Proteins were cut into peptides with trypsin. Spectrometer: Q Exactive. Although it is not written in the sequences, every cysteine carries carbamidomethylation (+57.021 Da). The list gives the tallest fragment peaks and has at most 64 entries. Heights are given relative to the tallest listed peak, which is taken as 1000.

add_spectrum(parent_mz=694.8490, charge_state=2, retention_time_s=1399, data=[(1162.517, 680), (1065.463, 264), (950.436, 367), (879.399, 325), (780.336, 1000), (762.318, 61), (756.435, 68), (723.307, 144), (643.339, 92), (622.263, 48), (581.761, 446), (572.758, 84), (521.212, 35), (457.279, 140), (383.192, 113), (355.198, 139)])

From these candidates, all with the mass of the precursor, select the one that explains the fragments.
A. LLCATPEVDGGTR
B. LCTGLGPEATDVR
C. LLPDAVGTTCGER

C, LLPDAVGTTCGER.

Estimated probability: 0.99
Fragment annotation:
ion	m/z
y7	780.336
y11	1162.517
y11++	581.761
y9	950.436
y8	879.399
y10	1065.463
y6	723.307
int(PDAV)	383.192
y11-H2O++	572.758
y7-H2O	762.318
y5	622.263
y4	521.212